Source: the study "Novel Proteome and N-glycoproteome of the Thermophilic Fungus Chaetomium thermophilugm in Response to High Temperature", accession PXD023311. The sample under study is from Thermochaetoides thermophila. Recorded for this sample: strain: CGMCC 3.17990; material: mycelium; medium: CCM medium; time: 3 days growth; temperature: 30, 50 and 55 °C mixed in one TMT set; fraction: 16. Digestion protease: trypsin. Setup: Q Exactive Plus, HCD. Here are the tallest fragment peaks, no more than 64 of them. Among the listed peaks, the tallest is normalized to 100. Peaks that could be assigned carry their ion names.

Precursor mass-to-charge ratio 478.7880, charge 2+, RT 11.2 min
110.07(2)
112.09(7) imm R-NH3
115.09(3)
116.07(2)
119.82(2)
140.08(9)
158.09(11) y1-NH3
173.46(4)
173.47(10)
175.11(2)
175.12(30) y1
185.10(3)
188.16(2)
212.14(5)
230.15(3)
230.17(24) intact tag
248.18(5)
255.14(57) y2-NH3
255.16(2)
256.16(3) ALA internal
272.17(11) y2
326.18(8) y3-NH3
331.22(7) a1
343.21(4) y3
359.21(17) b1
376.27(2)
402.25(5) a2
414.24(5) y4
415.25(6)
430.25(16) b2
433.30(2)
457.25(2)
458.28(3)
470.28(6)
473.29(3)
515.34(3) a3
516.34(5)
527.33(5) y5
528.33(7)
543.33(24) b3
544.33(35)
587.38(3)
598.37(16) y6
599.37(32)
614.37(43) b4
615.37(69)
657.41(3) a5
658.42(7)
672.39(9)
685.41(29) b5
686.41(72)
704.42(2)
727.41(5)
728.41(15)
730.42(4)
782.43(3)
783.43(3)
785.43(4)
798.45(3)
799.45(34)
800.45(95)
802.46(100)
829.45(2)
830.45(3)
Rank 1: (+229.16)-EALAAPR, probability 0.99
Mods: a TMT 6/10/11-plex tag on the N-terminus
Formula: C39[13C]4H74N11[15N]O12
Calculated mass: 955.5654 Da
Precursor error: -4.1 ppm
Share of listed intensity explained: 36%
Backbone bonds with an ion: 6 of 6
Source protein: homoisocitrate dehydrogenase (CTHT_0055150, G0SBX6)
Location: 211-217
Protein's organism: Chaetomium thermophilum